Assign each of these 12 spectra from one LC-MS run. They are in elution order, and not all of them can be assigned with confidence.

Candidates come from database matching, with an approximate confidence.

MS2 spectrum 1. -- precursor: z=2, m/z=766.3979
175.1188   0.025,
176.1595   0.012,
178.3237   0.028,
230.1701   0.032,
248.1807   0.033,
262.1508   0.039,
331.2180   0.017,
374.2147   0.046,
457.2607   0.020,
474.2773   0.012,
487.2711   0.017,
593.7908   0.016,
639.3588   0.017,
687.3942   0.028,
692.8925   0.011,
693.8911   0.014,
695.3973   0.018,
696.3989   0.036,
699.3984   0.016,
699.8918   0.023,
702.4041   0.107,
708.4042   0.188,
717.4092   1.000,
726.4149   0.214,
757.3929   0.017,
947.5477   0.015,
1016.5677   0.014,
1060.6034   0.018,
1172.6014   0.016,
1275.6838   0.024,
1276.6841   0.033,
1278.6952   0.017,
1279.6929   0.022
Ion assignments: y1+ (175.1188), y4+ (374.2147), y7+ (947.5477), y7++ (474.2773), b1+ (331.2180), y8-H3PO4+ (1016.5677), b3-H3PO4+ (487.2711), b6-H3PO4+ (1060.6034), p-H3PO4++ (717.4092), p-H2O++ (757.3929), intact tag (230.1701)
Candidate: [TMT6plex]-TSS[Phospho]K[TMT6plex]SEAGAR, probability 80% / [TMT6plex]-TS[Phospho]SK[TMT6plex]SEAGAR, probability 20%

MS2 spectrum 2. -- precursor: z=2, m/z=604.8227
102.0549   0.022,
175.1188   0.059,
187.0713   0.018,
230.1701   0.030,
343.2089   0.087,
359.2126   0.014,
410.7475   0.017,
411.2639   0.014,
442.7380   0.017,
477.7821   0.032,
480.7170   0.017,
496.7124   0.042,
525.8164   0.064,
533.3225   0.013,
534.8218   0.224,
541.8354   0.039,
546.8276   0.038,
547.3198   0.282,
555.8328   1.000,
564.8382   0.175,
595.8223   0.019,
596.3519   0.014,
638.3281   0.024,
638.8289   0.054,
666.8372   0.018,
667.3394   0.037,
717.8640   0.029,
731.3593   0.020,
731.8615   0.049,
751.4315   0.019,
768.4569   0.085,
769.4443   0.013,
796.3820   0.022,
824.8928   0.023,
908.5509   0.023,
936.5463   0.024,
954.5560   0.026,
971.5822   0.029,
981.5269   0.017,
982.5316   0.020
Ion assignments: y1+ (175.1188), y3+ (343.2089), b1+ (359.2126), y6-H3PO4+ (596.3519), b5-H3PO4+ (768.4569), b7-H3PO4+ (936.5463), p-H3PO4++ (555.8328), p-H2O++ (595.8223), imm E (102.0549), intact tag (230.1701)
Candidate: [TMT6plex]-ERALS[Phospho]PAR, probability 98%
Precursor error: +2.6 ppm; Bond coverage: 3 of 7

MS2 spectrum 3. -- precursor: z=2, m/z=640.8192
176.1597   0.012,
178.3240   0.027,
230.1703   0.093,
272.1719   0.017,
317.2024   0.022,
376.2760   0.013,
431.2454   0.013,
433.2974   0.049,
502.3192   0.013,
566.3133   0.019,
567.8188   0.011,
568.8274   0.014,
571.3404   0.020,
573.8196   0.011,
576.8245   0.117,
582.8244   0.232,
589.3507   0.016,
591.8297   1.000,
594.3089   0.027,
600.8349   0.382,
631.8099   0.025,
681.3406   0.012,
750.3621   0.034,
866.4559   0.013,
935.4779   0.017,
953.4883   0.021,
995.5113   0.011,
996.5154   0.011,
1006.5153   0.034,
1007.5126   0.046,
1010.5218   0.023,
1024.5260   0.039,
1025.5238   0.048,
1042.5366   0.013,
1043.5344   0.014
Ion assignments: y1+ (376.2760), y2+ (433.2974), b1+ (317.2024), b3+ (431.2454), b4+ (594.3089), b5+ (681.3406), y3-H3PO4+ (502.3192), y4-H3PO4+ (589.3507), y7-H3PO4+ (866.4559), b6-H3PO4+ (750.3621), a4+ (566.3133), p-H3PO4++ (591.8297), p-H2O++ (631.8099), intact tag (230.1703)
Candidate: [TMT6plex]-SGGYSS[Phospho]GK[TMT6plex], probability 95%
Precursor error: +1.8 ppm; Bond coverage: 6 of 7

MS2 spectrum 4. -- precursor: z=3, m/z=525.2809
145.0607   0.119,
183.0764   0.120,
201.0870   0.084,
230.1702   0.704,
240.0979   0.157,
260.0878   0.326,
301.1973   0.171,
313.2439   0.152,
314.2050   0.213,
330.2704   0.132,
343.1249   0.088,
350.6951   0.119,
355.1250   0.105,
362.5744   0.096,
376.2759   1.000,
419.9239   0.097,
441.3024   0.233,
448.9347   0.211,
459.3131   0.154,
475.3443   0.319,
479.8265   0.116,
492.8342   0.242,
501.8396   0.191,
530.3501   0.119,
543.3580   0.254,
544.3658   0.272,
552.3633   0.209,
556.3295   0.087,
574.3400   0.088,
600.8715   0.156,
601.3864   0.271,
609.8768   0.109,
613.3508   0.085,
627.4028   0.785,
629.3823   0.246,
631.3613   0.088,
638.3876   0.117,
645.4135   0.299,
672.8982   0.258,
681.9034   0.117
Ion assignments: y1+ (376.2759), y2+ (475.3443), b2+ (201.0870), y3-H3PO4+ (544.3658), y4-H3PO4+ (645.4135), y5-H3PO4++ (501.8396), y6-H3PO4++ (552.3633), y7-H3PO4++ (609.8768), y8-H3PO4++ (638.3876), y9-H3PO4++ (681.9034), b2-H2O+ (183.0764), b3-H2O+ (240.0979), b4-H2O+ (355.1250), internal-SGD (260.0878), internal-DTK[TMT6plex]-H2O (556.3295), internal-DTK[TMT6plex] (574.3400), internal-GDTK[TMT6plex] (631.3613), intact tag (230.1702)
Candidate: [Acetyl]-ASGDTK[TMT6plex]TS[Phospho]VK[TMT6plex], probability 85% / [Acetyl]-ASGDTK[TMT6plex]T[Phospho]SVK[TMT6plex], probability 10%
Precursor error: +2.7 ppm; Bond coverage: 3 of 9

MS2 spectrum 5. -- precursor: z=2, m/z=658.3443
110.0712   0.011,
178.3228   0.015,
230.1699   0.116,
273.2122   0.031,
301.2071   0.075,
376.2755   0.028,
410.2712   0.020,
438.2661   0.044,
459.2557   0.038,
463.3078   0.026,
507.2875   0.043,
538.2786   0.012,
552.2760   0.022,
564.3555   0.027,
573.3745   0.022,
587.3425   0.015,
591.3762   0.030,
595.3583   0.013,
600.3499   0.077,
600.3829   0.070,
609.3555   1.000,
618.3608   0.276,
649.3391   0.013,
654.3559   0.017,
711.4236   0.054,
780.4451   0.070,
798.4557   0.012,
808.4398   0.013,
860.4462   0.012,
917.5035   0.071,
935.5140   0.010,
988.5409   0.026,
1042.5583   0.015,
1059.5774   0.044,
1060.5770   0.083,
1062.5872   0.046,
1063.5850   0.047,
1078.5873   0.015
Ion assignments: y1+ (376.2755), y2+ (463.3078), y3+ (564.3555), y4+ (711.4236), b1+ (301.2071), b2+ (438.2661), y5-H3PO4+ (780.4451), y6-H3PO4+ (917.5035), y6-H3PO4++ (459.2557), b3-H3PO4+ (507.2875), b4-H3PO4+ (654.3559), a1+ (273.2122), a2+ (410.2712), p-H3PO4++ (609.3555), p-H2O++ (649.3391), imm H (110.0712), intact tag (230.1699)
Candidate: [TMT6plex]-AHS[Phospho]FTSK[TMT6plex], probability 99%
Precursor error: +0.1 ppm; Bond coverage: 6 of 6

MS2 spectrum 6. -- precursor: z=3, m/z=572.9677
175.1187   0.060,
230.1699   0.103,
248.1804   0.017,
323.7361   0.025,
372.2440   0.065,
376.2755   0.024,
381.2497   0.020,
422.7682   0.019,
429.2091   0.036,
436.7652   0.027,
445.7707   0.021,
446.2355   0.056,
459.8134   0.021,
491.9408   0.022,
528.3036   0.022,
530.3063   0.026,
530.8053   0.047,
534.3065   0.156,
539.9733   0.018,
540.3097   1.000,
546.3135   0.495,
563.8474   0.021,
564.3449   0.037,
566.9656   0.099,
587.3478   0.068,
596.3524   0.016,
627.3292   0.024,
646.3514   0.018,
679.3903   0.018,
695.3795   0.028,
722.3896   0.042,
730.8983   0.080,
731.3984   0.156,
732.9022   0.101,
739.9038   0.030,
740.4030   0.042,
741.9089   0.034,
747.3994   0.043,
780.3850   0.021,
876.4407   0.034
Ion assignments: y1+ (175.1187), y4+ (446.2355), y6+ (646.3514), y7+ (747.3994), y8+ (876.4407), y4-NH3+ (429.2091), b3-H3PO4++ (372.2440), b4-H3PO4++ (436.7652), b6-H3PO4++ (530.8053), b7-H3PO4++ (587.3478), b7-H2O++ (627.3292), b9-H3PO4++ (679.3903), p-H3PO4+++ (540.3097), p-H2O+++ (566.9656), intact tag (230.1699)
Candidate: [TMT6plex]-SK[TMT6plex]S[Phospho]ETSLPSSR, probability 65% / [TMT6plex]-S[Phospho]K[TMT6plex]SETSLPSSR, probability 35%

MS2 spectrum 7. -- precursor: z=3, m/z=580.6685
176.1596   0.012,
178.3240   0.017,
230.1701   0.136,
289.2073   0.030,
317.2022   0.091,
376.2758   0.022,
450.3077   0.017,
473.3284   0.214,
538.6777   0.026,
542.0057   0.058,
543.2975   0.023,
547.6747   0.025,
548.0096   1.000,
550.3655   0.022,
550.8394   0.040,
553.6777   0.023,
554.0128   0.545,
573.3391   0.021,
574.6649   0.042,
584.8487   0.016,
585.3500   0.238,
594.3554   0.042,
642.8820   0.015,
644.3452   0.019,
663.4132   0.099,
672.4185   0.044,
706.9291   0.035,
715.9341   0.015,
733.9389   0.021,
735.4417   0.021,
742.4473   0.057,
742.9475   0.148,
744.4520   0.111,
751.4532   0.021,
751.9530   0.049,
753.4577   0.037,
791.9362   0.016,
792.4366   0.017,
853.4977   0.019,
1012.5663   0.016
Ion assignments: y1+ (376.2758), y2+ (473.3284), b1+ (317.2022), b3+ (543.2975), b4+ (644.3452), b6++ (550.8394), y4-H3PO4++ (450.3077), y6-H3PO4++ (550.3655), y8-H3PO4++ (663.4132), b7-H3PO4++ (585.3500), a1+ (289.2073), p-H3PO4+++ (548.0096), p-H2O+++ (574.6649), intact tag (230.1701)
Candidate: [TMT6plex]-SPETVK[TMT6plex]S[Phospho]PK[TMT6plex], probability 99%
Precursor error: -0.1 ppm; Bond coverage: 6 of 8

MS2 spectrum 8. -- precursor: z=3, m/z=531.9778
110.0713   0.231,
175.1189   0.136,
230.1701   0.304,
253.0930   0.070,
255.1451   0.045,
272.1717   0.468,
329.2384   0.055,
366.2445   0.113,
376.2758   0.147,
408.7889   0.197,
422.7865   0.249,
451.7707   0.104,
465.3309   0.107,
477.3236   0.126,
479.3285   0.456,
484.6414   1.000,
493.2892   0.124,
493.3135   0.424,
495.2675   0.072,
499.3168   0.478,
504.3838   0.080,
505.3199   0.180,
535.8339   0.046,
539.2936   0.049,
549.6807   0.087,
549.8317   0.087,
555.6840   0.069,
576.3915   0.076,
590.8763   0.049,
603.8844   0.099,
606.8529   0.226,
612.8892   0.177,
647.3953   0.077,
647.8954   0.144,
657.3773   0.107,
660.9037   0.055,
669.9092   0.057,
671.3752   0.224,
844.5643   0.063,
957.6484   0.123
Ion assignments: y1+ (175.1189), y2+ (272.1717), b3++ (366.2445), b4+ (844.5643), b4++ (422.7865), b5+ (957.6484), b5++ (479.3285), y2-NH3+ (255.1451), y5-H3PO4+ (539.2936), b8-H3PO4++ (612.8892), p-H3PO4+++ (499.3168), intact tag (230.1701)
Candidate: [TMT6plex]-K[TMT6plex]GSLLPTS[Phospho]PR, probability 95%
Precursor error: +3.7 ppm; Bond coverage: 5 of 9

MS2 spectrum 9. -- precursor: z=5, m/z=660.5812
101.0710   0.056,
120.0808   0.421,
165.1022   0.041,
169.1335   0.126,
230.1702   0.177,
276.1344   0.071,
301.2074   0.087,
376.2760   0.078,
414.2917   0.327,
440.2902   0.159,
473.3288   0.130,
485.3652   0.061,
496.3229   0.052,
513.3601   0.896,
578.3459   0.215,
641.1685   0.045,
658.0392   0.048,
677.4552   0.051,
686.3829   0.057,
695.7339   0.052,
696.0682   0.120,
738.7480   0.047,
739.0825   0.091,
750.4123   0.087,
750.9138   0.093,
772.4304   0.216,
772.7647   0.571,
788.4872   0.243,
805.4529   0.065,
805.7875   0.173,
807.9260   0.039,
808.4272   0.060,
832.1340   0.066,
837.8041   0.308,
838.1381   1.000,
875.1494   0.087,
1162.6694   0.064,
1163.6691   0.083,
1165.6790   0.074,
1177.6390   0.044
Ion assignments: y1+ (376.2760), y2+ (473.3288), y5++ (440.2902), y7++ (578.3459), y9++ (686.3829), y10++ (750.4123), y11++ (807.9260), y12+++ (658.0392), y13+++ (695.7339), y14+++ (738.7480), y15+++ (772.4304), y16+++ (805.4529), y17+++ (837.8041), b1+ (301.2074), b2+ (414.2917), b3+ (513.3601), b5+ (788.4872), a3+ (485.3652), internal-FQ (276.1344), imm Q (101.0710), imm F (120.0808), intact tag (230.1702), y13+++ isotope (696.0682), y14+++ isotope (739.0825), y10++ isotope (750.9138), y15+++ isotope (772.7647), y16+++ isotope (805.7875), y11++ isotope (808.4272)
Candidate: [TMT6plex]-ALVFQPVTELK[TMT6plex]DQTDFEHRIPK[TMT6plex], probability 99%
Precursor error: +0.1 ppm; Bond coverage: 16 of 21

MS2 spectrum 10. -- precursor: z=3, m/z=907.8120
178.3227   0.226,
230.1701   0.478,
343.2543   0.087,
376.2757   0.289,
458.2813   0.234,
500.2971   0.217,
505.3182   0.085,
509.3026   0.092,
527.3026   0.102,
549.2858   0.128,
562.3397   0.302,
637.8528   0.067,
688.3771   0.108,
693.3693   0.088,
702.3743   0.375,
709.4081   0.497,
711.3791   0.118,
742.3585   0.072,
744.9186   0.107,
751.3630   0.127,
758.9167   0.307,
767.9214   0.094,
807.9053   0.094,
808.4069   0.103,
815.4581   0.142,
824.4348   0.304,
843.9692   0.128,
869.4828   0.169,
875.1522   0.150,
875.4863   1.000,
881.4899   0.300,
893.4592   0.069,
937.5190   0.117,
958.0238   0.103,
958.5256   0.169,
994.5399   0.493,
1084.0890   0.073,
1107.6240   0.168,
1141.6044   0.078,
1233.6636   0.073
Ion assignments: y1+ (376.2757), y2+ (505.3182), y3+ (562.3397), y4+ (709.4081), y5+ (824.4348), y6+ (937.5190), y7+ (994.5399), y8+ (1107.6240), b1+ (343.2543), b2+ (458.2813), b5++ (549.2858), b9++ (751.3630), b10++ (807.9053), b3-H3PO4+ (527.3026), b5-H3PO4++ (500.2971), b8-H3PO4++ (637.8528), b9-H3PO4++ (702.3743), b9-H2O++ (742.3585), b10-H3PO4++ (758.9167), b11-H3PO4++ (815.4581), b12-H3PO4++ (843.9692), b14-H3PO4++ (958.0238), p-H3PO4+++ (875.1522), intact tag (230.1701), b10++ isotope (808.4069), b14-H3PO4++ isotope (958.5256)
Candidate: [TMT6plex]-IDS[Phospho]K[TMT6plex]DSTSELLGLDFGEK[TMT6plex], probability 95%
Precursor error: +0.4 ppm; Bond coverage: 12 of 17

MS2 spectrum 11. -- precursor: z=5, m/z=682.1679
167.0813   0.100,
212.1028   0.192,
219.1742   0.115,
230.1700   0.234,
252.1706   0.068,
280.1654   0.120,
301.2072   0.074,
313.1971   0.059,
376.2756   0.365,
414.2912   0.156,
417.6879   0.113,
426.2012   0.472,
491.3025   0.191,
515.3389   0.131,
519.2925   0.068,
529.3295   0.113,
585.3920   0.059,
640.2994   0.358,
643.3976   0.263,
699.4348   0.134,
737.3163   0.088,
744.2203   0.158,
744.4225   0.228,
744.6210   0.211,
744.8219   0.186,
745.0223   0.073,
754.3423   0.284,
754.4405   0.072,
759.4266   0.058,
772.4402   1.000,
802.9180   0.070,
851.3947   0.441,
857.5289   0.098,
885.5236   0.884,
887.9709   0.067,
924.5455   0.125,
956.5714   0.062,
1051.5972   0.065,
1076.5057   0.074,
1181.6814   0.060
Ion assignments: y1+ (376.2756), y2+ (491.3025), y3+ (640.2994), y4+ (754.3423), y5+ (851.3947), y5++ (426.2012), y8+ (1076.5057), y11++ (802.9180), y13++ (887.9709), b1+ (301.2072), b2+ (414.2912), b3+ (515.3389), b4+ (643.3976), b5+ (772.4402), b6+ (885.5236), y4-NH3+ (737.3163), y5-NH3++ (417.6879), b8-H3PO4+ (1051.5972), a6+ (857.5289), internal-NP (212.1028), internal-GK[TMT6plex]N (529.3295), internal-GLGK[TMT6plex] (585.3920), intact tag (230.1700)
Candidate: [TMT6plex]-AITQELPS[Phospho]LLGSIGLGK[TMT6plex]NPGAPNC[Methylthio]DK[TMT6plex], probability 70% / [TMT6plex]-AITQELPSLLGS[Phospho]IGLGK[TMT6plex]NPGAPNC[Methylthio]DK[TMT6plex], probability 25%

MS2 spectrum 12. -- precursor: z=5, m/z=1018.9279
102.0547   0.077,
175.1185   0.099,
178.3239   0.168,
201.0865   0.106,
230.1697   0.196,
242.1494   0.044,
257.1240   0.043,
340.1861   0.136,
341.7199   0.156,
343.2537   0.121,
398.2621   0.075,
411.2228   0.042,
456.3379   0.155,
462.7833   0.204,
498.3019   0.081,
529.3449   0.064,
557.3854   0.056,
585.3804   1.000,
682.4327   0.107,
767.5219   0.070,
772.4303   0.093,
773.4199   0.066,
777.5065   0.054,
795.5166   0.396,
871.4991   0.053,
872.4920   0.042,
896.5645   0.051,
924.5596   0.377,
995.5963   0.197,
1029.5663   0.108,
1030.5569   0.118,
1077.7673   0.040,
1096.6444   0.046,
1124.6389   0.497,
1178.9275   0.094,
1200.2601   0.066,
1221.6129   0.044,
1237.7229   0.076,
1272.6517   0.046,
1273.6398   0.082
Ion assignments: y1+ (175.1185), y4+ (529.3449), y6+ (772.4303), y7+ (871.4991), y9+ (1029.5663), y11+ (1272.6517), b1+ (343.2537), b2+ (456.3379), b3+ (585.3804), b4+ (682.4327), b5+ (795.5166), b6+ (924.5596), b7+ (995.5963), b8+ (1124.6389), b9+ (1237.7229), b5-H2O+ (777.5065), a3+ (557.3854), a5+ (767.5219), a6+ (896.5645), a8+ (1096.6444), internal-EA (201.0865), internal-IQ (242.1494), internal-QQ (257.1240), internal-LEP (340.1861), internal-PLEA (411.2228), imm E (102.0547), intact tag (230.1697)
Candidate: [TMT6plex]-LLEPLEAEIQQGVNLK[TMT6plex]EEDFNK[TMT6plex]DM[Oxidation]SEDNEGTVNELLQR, probability 90%
Precursor error: +0.4 ppm; Bond coverage: 15 of 37

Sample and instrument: The sample was obtained from Mus musculus. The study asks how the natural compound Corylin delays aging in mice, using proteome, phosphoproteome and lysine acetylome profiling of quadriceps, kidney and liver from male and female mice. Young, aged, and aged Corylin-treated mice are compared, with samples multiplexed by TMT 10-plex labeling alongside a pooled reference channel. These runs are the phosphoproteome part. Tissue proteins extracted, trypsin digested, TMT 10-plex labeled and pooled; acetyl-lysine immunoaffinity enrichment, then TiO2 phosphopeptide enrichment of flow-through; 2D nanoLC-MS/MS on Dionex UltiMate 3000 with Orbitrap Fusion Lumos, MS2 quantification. Experimental condition: strain: C57BL/6J; material: quadriceps muscle; extract: TiO2 phosphopeptide enrichment (acetyl-lysine flow-through); sex: male; mixed groups: young, aged, aged + Corylin, pooled reference. Digestion was done with trypsin. Mass spectrometer used: Orbitrap Fusion Lumos.